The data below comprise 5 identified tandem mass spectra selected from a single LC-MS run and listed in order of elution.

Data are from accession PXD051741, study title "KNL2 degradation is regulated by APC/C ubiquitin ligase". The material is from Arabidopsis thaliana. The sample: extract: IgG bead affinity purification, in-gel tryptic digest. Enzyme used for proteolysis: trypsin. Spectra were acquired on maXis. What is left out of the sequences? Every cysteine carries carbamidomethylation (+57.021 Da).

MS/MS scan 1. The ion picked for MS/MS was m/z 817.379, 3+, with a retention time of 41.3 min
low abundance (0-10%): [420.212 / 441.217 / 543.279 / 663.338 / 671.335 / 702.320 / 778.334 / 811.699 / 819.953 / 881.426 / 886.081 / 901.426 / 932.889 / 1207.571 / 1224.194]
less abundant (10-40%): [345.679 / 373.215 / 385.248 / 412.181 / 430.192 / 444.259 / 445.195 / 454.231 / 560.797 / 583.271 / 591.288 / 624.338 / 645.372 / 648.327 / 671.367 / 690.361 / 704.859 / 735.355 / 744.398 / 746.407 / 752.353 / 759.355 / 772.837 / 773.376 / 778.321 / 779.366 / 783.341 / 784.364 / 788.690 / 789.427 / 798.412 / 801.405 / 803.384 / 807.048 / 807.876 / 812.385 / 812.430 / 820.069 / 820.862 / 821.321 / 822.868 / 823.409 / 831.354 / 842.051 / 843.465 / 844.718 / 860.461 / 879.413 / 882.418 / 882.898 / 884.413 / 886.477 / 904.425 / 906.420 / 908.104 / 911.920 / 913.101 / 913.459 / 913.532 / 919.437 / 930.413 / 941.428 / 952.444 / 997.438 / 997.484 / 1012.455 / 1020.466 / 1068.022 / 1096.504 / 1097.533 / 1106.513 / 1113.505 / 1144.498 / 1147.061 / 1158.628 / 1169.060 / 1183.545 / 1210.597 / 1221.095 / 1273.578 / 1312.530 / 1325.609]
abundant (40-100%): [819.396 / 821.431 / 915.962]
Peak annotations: y6++ = 345.68, y3 = 373.22, y4 = 444.26, y10++ = 560.80, y5 = 591.29, y6 = 690.36, y7 = 789.43, parent-NH3+++ = 811.70, y8 = 860.46, y16-H2O++ = 881.43, b10 = 1144.50, b12-H2O = 1312.53
Proposed peptide: LPPM[Oxidation]SEENETEGPYAVVM[Oxidation]APTR
Chance of being right: 0.90
Elemental formula: C104H164N26O38S2

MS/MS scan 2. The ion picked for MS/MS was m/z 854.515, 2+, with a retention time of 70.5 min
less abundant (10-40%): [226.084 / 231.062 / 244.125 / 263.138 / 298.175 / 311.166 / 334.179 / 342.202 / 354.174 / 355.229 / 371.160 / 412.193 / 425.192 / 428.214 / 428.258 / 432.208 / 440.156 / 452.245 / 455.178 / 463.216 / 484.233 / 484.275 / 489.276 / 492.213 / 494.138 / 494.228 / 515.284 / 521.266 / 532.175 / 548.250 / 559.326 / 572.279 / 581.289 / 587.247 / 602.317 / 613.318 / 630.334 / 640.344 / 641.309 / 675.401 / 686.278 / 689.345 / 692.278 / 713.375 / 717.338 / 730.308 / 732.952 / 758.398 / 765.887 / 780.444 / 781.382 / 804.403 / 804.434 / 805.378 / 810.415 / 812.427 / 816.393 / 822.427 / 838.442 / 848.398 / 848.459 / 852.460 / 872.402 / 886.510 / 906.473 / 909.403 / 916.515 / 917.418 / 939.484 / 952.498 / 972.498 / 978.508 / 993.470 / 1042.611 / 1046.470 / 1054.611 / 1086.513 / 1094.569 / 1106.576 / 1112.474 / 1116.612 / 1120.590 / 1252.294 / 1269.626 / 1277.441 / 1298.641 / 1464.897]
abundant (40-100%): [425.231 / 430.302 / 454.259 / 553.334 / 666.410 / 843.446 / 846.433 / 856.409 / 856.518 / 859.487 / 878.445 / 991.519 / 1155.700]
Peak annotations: b2 = 244.13, y4 = 430.30, b4 = 454.26, b5 = 553.33, b6 = 666.41, y14++ = 732.95, y8 = 886.51, y10 = 1042.61, y11 = 1155.70, y14 = 1464.90
Proposed peptide: KDPIVLGVDVIEGILK
Chance of being right: 0.90
Elemental formula: C79H138N18O23

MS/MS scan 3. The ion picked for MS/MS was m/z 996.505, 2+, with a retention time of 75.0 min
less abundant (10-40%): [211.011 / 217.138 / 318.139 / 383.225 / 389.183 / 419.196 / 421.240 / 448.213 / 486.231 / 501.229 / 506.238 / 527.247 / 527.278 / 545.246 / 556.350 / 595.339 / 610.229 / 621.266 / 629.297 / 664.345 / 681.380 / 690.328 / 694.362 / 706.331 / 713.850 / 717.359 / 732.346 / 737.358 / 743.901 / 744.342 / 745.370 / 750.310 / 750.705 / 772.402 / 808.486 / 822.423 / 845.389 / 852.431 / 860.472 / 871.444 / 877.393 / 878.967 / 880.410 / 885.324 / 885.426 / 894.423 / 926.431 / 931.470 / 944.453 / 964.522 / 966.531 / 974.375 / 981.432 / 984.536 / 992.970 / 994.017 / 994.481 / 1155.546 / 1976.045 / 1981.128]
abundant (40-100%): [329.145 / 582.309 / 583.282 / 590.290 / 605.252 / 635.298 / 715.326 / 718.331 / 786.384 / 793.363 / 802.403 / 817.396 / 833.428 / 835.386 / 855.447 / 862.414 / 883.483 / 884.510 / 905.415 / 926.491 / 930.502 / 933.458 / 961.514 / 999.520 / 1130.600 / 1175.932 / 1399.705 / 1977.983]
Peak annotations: a2 = 217.14, y5 = 605.25, b5 = 635.30, y6 = 718.33, y7 = 817.40, b7-NH3 = 845.39, b7 = 862.41, y8 = 930.50, y10 = 1130.60
Proposed peptide: MIDFQQVSLLVLDEADR
Chance of being right: 0.90
Elemental formula: C87H142N22O29S

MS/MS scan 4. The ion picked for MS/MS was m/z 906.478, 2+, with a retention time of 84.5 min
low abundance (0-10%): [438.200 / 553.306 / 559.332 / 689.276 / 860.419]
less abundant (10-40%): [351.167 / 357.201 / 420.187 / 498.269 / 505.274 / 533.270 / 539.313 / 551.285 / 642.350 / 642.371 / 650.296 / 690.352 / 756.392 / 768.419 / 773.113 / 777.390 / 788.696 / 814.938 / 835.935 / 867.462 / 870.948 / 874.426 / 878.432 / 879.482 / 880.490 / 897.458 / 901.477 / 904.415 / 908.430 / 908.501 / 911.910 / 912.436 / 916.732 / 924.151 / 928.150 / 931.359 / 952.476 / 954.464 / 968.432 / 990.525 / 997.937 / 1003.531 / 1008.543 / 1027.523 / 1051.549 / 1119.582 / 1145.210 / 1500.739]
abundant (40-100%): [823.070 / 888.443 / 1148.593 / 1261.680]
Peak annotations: b4 = 351.17, b5-H2O = 420.19, b5 = 438.20, b6-H2O = 533.27, b6 = 551.29, y7-NH3 = 756.39, y8 = 888.44, y10 = 1148.59, y11 = 1261.68
Proposed peptide: [Gln->pyro-Glu]-QAAPSIIFIDEIDAIGR
Chance of being right: 0.90
Elemental formula: C82H130N20O26

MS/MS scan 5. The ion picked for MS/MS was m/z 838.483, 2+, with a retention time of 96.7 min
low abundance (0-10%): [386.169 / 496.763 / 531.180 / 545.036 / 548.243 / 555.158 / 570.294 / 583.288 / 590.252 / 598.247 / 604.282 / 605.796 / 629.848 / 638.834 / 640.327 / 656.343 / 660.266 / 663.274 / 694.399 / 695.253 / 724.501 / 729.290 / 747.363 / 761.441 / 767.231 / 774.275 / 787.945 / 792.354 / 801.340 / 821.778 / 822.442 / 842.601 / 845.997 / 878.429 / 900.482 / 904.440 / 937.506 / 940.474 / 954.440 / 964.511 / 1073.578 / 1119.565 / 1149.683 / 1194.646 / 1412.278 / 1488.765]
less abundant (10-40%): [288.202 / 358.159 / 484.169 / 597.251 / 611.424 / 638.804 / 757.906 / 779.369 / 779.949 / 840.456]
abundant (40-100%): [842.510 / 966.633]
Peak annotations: y2 = 288.20, b4 = 484.17, b5 = 597.25, y5 = 611.42, y6 = 724.50, y8 = 966.63
Proposed peptide: [Gln->pyro-Glu]-QDEQLLEIIPLILR
Chance of being right: 0.90
Elemental formula: C77H130N18O23